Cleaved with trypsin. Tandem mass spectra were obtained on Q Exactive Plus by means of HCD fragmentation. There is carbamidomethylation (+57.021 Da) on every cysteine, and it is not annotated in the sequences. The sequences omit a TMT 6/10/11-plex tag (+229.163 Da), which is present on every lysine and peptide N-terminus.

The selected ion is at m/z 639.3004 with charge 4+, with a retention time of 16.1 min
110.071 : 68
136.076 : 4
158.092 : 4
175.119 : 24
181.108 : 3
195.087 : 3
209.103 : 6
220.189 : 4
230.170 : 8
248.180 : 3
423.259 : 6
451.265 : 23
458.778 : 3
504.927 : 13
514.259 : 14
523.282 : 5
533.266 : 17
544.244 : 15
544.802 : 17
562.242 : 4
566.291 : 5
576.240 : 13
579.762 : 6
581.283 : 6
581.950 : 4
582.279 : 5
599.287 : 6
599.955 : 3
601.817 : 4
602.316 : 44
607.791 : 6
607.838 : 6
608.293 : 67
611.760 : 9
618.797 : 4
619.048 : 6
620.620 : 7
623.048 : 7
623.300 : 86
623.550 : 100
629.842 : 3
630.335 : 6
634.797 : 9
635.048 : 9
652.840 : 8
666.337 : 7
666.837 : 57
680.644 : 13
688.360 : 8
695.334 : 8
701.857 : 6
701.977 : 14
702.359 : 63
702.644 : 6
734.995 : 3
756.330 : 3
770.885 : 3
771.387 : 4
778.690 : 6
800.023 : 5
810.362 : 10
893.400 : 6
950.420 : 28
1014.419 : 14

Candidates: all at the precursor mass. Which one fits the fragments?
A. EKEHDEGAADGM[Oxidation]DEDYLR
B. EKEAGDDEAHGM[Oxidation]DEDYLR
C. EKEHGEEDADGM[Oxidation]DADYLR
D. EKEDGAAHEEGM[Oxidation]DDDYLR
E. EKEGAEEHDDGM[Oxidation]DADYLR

B, sequence EKEAGDDEAHGM[Oxidation]DEDYLR.

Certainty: high, 99%
Peaks accounted for: precursor-CH4SO^4 isotope 623.55, precursor-CH4SO^4 623.30, imm(H) 110.07, b9^2 702.36, b8^2 666.84, b7^2 602.32, y8-CH4SO 950.42, y1 175.12, y3 451.27, b6^2 544.80, b11^3 533.27, y9-CH4SO^2 544.24, y8 1014.42, b10^3 514.26, b15^3 701.98, y9^2 576.24, y6 810.36, precursor-NH3^4 635.05, y10^2 611.76, precursor-H2O^4 634.80, y5 695.33, intact tag 230.17, b13^3 620.62, b3^2 423.26, y7-CH4SO 893.40, AH internal 209.10, y10-CH4SO^2 579.76, b12^3 582.28, y4 566.29, y1-NH3 158.09, imm(Y) 136.08, b10^2 isotope 771.39, b16^3 756.33, HG internal 195.09, AH-CO internal 181.11, b10^2 770.89, b4^2 458.78